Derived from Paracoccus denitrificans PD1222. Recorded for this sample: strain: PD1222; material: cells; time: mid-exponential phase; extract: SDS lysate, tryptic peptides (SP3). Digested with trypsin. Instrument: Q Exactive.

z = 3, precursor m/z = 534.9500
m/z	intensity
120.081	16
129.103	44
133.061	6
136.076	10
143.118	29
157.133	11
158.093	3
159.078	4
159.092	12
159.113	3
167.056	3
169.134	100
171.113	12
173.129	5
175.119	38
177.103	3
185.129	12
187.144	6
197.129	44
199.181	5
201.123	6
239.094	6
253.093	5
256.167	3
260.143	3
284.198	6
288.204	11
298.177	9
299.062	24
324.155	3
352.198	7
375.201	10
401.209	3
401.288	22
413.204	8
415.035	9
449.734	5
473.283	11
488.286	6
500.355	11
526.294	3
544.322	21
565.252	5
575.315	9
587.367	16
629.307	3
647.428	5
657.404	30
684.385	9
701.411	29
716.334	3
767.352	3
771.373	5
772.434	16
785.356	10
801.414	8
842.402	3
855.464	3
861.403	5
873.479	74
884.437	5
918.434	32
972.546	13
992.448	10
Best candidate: TIHGYGSSVNWLIR (confident)
Mods: none
Formula: C73H111N21O20
Calculated mass: 1601.8314 Da
Protein: Efflux pump membrane transporter (Pden_1781, A1B2Y4)
Organism: Paracoccus denitrificans
Measured neutral mass: 1601.828 Da
What each peak is:
- Y immonium, 136.08
- y1-NH3, 158.09
- W immonium, 159.09
- y1, 175.12
- a2, 187.14
- b2-H2O, 197.13
- y2, 288.20
- b3, 352.20
- y3, 401.29
- y4, 587.37
- b6, 629.31
- y5-NH3, 684.39
- y5, 701.41
- b7, 716.33
- b8-H2O, 785.36
Further peaks fit a co-eluting peptide: DHMHLNLMHLPPESLAER (4+, m/z 535.77): b2 253.09, y3 375.20, y4 488.29, y5 575.32, y7 801.41, b7 861.40, b8 992.45